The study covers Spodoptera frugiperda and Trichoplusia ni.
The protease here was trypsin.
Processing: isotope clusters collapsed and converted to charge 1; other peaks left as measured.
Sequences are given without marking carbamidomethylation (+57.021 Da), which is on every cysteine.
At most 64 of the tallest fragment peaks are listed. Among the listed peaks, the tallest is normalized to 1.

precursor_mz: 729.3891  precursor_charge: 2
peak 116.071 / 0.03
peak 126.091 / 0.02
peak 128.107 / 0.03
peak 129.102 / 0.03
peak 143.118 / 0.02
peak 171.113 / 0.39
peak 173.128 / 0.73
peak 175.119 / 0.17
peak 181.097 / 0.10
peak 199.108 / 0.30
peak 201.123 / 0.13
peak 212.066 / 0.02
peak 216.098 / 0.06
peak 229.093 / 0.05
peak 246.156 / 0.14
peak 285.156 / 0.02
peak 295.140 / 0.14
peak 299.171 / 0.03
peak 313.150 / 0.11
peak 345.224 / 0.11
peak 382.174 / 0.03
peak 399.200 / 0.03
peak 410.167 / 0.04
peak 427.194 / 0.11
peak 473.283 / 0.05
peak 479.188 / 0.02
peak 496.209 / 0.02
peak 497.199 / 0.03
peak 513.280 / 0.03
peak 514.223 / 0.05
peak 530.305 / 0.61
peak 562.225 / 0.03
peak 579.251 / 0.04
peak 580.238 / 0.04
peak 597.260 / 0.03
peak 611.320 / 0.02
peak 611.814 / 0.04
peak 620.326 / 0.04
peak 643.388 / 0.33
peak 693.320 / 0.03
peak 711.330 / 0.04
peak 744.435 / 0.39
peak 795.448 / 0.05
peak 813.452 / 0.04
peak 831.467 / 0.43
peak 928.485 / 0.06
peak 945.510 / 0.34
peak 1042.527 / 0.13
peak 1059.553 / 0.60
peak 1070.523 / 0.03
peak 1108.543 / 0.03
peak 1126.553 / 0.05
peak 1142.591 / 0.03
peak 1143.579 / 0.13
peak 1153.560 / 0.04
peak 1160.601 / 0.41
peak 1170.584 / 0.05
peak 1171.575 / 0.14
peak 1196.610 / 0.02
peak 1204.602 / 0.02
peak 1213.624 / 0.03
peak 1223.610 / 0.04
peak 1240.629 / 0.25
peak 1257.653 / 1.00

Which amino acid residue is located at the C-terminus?
That is arginine (R).

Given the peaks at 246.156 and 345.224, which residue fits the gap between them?
That is a gap of 99.068, so it matches valine (V) (residue mass 99.068).

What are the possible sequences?
TVPTNNSTIGQVAR [0.99]

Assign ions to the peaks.
internal IG-CO 143.118
internal IG 171.113
a2 173.128
y1 175.119
internal PT-H2O 181.097
internal PT 199.108
b2 201.123
internal TN 216.098
internal NN 229.093
y2 246.156
internal GQV 285.156
internal PTN-H2O 295.140
internal IGQ 299.171
internal PTN 313.150
y3 345.224
internal PTNN 427.194
y4 473.283
y5-NH3 513.280
internal PTNNS 514.223
y5 530.305
y12-H2O++ 620.326
y6 643.388
y7 744.435
y8-H2O 813.452
y8 831.467
y9 945.510
y10-NH3 1042.527
y10 1059.553
y11-H2O 1142.591
y11-NH3 1143.579
y11 1160.601
y12-NH3 1240.629
y12 1257.653

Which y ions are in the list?
y1, y2, y3, y4, y5, y6, y7, y8, y9, y10, y11 and y12.

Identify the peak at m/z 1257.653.
At m/z 1257.653: y12, corresponding to the last 12 residues (PTNNSTIGQVAR), charge 1+.

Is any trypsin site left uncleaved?
No, none.

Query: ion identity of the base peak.
m/z 1257.653 is identified as y12, representing the last 12 residues (PTNNSTIGQVAR), charge 1+.